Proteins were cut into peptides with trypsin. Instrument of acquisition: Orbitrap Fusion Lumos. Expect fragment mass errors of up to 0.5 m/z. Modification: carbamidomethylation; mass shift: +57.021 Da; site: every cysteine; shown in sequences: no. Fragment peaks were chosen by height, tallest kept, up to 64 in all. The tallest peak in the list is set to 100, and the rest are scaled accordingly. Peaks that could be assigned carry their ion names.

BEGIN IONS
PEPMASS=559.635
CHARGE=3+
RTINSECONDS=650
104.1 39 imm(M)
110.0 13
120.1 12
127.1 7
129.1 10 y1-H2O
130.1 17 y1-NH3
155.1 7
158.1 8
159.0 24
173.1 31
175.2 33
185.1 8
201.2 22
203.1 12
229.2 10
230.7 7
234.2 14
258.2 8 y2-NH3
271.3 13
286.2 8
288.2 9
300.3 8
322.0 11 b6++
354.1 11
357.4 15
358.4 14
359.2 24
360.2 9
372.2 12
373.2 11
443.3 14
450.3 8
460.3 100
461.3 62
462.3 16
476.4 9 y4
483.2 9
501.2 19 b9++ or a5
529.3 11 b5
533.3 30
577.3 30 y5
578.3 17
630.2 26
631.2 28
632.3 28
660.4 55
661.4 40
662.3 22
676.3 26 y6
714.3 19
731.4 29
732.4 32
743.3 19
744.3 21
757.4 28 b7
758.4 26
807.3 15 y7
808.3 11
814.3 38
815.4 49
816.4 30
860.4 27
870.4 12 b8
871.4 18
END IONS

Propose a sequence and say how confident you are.
- KAETVLDLMVTNSQK | 0.99

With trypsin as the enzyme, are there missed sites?
Cleavage did not occur after K1; the total is 1.

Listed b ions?
b5, b6, b7 and b8.

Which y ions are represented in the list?
y4, y5, y6 and y7.

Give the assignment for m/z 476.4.
That's y4 at m/z 476.4, in other words the last 4 residues (NSQK), charge 1+.